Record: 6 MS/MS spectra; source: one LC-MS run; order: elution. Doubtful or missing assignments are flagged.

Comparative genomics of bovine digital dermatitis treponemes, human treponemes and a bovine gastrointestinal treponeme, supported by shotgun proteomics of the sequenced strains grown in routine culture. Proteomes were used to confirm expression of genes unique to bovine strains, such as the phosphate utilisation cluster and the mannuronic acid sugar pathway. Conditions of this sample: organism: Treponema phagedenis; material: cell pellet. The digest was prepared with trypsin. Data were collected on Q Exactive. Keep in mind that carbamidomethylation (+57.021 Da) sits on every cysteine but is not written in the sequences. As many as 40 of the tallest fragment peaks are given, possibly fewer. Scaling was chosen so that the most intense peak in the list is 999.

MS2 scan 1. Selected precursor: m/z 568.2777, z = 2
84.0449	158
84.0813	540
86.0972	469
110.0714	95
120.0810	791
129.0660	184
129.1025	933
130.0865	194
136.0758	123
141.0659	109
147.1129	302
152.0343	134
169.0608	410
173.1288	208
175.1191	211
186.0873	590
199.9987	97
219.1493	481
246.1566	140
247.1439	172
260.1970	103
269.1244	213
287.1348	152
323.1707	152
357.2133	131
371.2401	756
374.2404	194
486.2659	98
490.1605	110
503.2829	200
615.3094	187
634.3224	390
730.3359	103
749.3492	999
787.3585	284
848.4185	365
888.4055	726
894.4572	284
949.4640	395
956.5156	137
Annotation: none made
Rank 1: no peptide assigned
Seems to contain ions of: VFTGDEDPVR, charge 2, m/z 567.78; its peaks: y1 at 175.1191; b2 at 247.1439; y3 at 371.2401; y4 at 486.2659; y5 at 615.3094; y6 at 730.3359; y7 at 787.3585; y8 at 888.4055

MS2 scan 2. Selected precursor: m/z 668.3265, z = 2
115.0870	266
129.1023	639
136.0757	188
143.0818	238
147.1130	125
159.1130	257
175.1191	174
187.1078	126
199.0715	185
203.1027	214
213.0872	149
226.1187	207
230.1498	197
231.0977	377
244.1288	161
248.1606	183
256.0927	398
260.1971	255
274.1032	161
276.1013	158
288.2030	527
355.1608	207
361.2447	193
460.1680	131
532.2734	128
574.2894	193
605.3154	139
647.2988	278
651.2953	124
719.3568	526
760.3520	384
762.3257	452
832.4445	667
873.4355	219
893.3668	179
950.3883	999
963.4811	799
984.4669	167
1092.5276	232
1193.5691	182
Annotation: y1 +K at 147.1130; y2 +T at 248.1606; y4 +YY at 574.2894; y6 +AD at 760.3520; y7 +I at 873.4355; b2 +SV at 187.1078; y1-H2O at 129.1023; y2-H2O at 230.1498; y8-NH3 at 984.4669; a2 at 159.1130; imm Y at 136.0757
Rank 1: SVM[Oxidation]QIADYYTK isolated at M+1
Est. probability: 80%
Competing matches: none found

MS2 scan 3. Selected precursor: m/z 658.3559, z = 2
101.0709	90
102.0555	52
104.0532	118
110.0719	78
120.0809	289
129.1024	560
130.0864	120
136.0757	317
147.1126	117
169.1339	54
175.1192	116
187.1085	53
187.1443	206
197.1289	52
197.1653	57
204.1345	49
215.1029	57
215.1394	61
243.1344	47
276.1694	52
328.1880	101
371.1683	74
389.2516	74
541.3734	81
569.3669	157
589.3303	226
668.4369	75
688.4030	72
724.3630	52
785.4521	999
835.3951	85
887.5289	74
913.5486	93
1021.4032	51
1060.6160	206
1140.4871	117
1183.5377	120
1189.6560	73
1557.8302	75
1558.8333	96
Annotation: none made
Rank 1: no reliable match

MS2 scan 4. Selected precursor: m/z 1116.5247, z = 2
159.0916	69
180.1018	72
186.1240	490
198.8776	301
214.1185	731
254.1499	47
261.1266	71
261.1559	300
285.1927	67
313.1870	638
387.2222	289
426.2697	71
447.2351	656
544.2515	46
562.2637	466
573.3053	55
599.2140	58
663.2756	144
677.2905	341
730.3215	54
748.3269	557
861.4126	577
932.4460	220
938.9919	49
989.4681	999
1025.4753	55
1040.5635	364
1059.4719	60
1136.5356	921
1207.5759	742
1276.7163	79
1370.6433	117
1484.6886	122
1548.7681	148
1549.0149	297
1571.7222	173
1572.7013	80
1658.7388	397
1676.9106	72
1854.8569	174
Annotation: none made
Rank 1: not identified
Seems to contain ions of: NVVLM[Oxidation]SSNYAFGALADDWGGK, charge 2, m/z 1116.03; its peaks: b2 at 214.1185; y3 at 261.1559; b3 at 313.1870; b4 at 426.2697; y4 at 447.2351; y5 at 562.2637; b5 at 573.3053; y6 at 677.2905; y7 at 748.3269; b8 at 861.4126; y9 at 932.4460; y10 at 989.4681; y11 at 1136.5356; y12 at 1207.5759; b13 at 1370.6433; y14 at 1484.6886; y15 at 1571.7222; y16 at 1658.7388

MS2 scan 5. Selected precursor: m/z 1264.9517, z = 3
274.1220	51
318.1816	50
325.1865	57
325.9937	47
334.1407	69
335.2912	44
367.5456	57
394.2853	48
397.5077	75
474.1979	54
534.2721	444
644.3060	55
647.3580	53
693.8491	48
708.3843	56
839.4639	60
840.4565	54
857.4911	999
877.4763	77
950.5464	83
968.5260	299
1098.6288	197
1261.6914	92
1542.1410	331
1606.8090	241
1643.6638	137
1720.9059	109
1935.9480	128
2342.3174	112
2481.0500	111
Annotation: y4 at 534.2721; y5 +L at 647.3580; y7 +PL at 857.4911; y9 +LQ at 1098.6288; y10 +Y at 1261.6914; y13 +SEE at 1606.8090; b15 at 1643.6638; y7-NH3 at 840.4565; y8-NH3 at 968.5260; b3-H2O at 334.1407; internal LC at 274.1220; internal IGF at 318.1816
Rank 1: TSYANSADFADKEQDIGFILSEEYLQPLLCLNK
Est. probability: 60%
Competing matches: none found

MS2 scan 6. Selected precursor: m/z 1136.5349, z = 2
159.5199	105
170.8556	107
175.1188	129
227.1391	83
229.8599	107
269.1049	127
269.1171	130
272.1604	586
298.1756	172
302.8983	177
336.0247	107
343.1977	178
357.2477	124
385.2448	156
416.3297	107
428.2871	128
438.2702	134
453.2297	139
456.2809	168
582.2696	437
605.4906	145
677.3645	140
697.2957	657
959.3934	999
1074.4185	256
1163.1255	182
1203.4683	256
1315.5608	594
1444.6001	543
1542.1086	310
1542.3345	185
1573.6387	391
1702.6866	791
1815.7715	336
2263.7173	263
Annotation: none made
Rank 1: unidentified
Seems to contain ions of: TGLLALEEEIQDFDDEFMR, charge 2, m/z 1136.03; its peaks: y1 at 175.1188; b3 at 272.1604; b4 at 385.2448; y3 at 453.2297; b5 at 456.2809; y4 at 582.2696; y5 at 697.2957; y7 at 959.3934; y8 at 1074.4185; y10 at 1315.5608; y11 at 1444.6001; y12 at 1573.6387; y13 at 1702.6866; y14 at 1815.7715